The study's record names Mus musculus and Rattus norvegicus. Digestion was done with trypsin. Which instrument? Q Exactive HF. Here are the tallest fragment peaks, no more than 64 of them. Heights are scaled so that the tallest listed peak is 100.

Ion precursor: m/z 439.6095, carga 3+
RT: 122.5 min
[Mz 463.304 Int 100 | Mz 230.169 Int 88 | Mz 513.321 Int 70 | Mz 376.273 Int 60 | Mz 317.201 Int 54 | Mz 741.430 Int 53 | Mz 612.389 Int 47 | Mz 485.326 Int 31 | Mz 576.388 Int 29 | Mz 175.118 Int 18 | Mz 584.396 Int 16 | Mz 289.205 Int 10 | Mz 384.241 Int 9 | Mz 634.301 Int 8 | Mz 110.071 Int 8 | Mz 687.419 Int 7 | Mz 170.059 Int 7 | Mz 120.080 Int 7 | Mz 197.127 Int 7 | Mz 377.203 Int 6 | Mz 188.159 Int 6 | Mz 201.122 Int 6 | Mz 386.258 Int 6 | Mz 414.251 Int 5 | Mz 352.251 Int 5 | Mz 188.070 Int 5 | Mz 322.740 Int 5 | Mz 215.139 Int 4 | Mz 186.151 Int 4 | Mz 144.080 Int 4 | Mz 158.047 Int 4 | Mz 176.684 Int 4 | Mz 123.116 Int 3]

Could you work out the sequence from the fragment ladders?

With a charge of 3+, the precursor at m/z 439.6095 amounts to 1315.807 Da as a neutral molecule.

The y ions, taken from the C-terminus, build up from water plus a proton (19.018):
y1 376.273: +357.255 = K(+229.16)
y2 463.304: +87.031 = S
y3 576.388: +113.084 = L/I
From the last y ion to the whole peptide (MH+): 740.43 = an open gap

The b ladder begins at 1.007 (a proton) and is read from the N-terminus:
b1 317.201: +316.194 = S with the terminal +229.16
b2 414.251: +97.050 = P
b3 513.321: +99.070 = V
b4 612.389: +99.068 = V
b5 741.430: +129.041 = E
Delta (MH+ - H2O - last b): 557.37 = an open gap

The peptide that matches is (tmt)-SPVVELSK(tmt), with a calculated mass of 1315.812 Da. The mass differences alone cannot distinguish L from I.

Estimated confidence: 0.99
Assignments: 197.127 (internal PV), 201.122 (internal LS), 230.169 (cleaved tag), 289.205 (a1), 317.201 (b1), 376.273 (y1), 386.258 (a2), 414.251 (b2), 463.304 (y2), 485.326 (a3), 513.321 (b3), 576.388 (y3), 584.396 (a4), 612.389 (b4), 687.419 (y4-H2O), 741.430 (b5)